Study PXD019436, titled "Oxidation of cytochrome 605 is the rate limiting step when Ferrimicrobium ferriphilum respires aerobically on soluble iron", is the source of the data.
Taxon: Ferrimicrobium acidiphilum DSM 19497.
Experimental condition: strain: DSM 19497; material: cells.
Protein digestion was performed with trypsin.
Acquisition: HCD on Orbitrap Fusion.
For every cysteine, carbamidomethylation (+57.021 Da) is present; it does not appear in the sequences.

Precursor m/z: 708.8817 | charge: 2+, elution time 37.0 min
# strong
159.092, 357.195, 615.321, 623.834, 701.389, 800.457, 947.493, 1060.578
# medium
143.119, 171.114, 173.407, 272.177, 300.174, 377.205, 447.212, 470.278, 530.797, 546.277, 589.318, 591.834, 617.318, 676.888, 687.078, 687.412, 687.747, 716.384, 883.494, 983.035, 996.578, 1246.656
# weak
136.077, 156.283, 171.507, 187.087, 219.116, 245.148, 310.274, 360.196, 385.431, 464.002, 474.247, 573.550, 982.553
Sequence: AVWLM[Oxidation]VPAGVTEK
Confidence in the match: 0.99
PTMs: oxidation on M5 | Chemical formula: C65H105N15O18S | Theoretical neutral mass: 1415.7483 Da | Precursor error: +0.4 ppm | Matched intensity: 88% | Backbone bonds with an ion: 6 of 12 | Source protein: 6-phosphogluconate dehydrogenase, NADP(+)-dependent, decarboxylating (gndA, A0A0D8FRN7) | Measured neutral mass: 1415.749 Da | Order taken from the database: A1-V2, P7-V10, T11-K13
What each peak is: 701.389 = y7, 947.493 = y9, 800.457 = y8, 1060.578 = y10, 159.092 = imm W, 623.834 = y11^2, 357.195 = b3, 615.321 = y11-17^2, 617.318 = b5, 1246.656 = y11, 272.177 = int WL-28, 377.205 = y3, 447.212 = int WLM[Oxidation], 676.888 = precursor-64^2, 883.494 = y9-64, 716.384 = b6, 470.278 = b4, 546.277 = int VWLM[Oxidation], 171.114 = b2, 996.578 = y10-64, 143.119 = a2, 591.834 = y11-64^2, 300.174 = int WL, 589.318 = a5, 530.797 = y10^2, 474.247 = y9^2, 360.196 = int LM[Oxidation]V